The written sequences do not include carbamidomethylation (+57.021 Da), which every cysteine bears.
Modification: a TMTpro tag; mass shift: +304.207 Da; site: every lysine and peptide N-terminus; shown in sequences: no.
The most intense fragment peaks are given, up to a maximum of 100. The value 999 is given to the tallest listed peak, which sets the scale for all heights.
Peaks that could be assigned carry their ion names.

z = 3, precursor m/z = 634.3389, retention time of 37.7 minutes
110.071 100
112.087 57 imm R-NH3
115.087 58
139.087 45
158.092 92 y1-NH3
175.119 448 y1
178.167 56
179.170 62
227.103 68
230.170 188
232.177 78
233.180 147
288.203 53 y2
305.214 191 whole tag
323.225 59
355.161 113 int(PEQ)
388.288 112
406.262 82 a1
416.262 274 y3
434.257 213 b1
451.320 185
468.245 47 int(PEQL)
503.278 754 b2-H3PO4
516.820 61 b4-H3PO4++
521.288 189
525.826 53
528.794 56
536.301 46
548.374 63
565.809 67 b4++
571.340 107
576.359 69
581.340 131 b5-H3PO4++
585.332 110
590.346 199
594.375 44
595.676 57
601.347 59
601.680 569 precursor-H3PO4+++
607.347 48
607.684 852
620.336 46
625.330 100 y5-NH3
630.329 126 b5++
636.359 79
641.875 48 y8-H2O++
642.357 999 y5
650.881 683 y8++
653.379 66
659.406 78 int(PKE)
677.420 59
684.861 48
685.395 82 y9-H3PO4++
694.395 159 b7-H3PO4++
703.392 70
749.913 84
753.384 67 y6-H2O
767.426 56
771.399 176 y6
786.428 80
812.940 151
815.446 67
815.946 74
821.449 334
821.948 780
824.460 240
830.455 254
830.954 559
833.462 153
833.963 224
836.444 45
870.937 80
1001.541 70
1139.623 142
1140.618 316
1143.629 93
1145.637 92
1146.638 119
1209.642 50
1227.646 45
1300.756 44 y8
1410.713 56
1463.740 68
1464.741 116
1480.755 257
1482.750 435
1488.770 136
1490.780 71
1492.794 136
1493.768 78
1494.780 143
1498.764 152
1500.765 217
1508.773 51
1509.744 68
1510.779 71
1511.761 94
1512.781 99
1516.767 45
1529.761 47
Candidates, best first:
1) ES[Phospho]PKEPEQLR - secure, 99%
Modifications: phosphorylation on S2
Theoretical neutral mass: 1899.9952 Da
Precursor mass error: -0.2 ppm
Intensity explained: 37%
Bond coverage: 7 of 9
Residues whose order the peaks leave open: P3-K4, P6-E7

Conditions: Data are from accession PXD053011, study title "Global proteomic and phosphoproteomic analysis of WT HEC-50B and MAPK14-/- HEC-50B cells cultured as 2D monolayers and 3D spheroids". This sample is of Homo sapiens origin. Sample conditions: strain: HEC-50B; material: cells; time: 12 days culture; extract: phosphopeptides (Fe-NTA enrichment); mixed conditions: wild type and MAPK14 knockout, 2D monolayer and 3D spheroid; fraction: 2. Proteolysis: trypsin. Fragmentation was carried out by HCD, with Orbitrap Exploris 480 as the instrument.